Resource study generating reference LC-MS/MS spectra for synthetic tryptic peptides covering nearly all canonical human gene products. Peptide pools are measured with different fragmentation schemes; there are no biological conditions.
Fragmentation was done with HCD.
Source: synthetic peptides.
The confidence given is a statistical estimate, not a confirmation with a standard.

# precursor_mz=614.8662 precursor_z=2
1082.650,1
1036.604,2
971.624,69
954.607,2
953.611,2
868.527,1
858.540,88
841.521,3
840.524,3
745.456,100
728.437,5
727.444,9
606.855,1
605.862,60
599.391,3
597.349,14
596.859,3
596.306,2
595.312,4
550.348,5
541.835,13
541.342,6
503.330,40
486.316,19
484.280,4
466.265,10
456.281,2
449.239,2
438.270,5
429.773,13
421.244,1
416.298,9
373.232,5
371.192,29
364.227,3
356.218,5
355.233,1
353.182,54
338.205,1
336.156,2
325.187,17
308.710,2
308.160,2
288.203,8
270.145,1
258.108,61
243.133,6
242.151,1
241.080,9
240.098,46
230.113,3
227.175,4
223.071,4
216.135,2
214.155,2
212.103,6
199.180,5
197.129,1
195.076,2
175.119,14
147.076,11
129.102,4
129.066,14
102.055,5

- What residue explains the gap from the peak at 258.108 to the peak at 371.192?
  Subtraction gives 113.084, which matches the residue mass of leucine or isoleucine (L/I) (113.084).

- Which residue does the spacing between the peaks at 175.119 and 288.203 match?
  Difference 113.084, in line with leucine or isoleucine (L/I) (residue mass 113.084).

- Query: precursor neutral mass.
  Applying (m/z − 1.00728) × 2 yields 1227.718 Da.

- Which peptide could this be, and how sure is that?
  EQLLELSKLR (firm)

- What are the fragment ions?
  a1 at 102.055, y1 at 175.119, int(LL-CO) at 199.180, int(QL-CO) at 214.155, int(SK) at 216.135, int(LL) at 227.175, a2 at 230.113, b2-H2O at 240.098, b2-NH3 at 241.080, int(QL) at 242.151, int(LE) at 243.133, b2 at 258.108, y2 at 288.203, y5++ at 308.710, int(LLE-H2O) at 338.205, b3-H2O at 353.182, int(QLL) at 355.233, int(LLE) at 356.218, y6-H2O++ at 364.227, b3 at 371.192, y6++ at 373.232, y3 at 416.298, y7++ at 429.773, a4 at 456.281, b4-H2O at 466.265, b4 at 484.280, y8++ at 486.316, y4 at 503.330, y9-H2O++ at 541.342, y9-NH3++ at 541.835, y9++ at 550.348, b5-H2O at 595.312, y5-NH3 at 599.391, prec-H2O++ at 605.862, y6-H2O at 727.444, y6-NH3 at 728.437, y6 at 745.456, y7-H2O at 840.524, y7-NH3 at 841.521, y7 at 858.540, y8-H2O at 953.611, y8-H2O isotope at 954.607, y8 at 971.624, b9-H2O at 1036.604, y9-NH3 at 1082.650

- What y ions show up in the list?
  y1, y2, y3, y4, y5, y6, y7, y8 and y9.

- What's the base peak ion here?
  That's y6 at m/z 745.456, in other words the last 6 residues (ELSKLR), charge 1+.

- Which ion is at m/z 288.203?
  m/z 288.203 corresponds to y2, i.e. the last 2 residues (LR), charge 1+.

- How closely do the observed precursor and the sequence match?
  The deviation from the calculated m/z of 614.8666 is -0.7 ppm.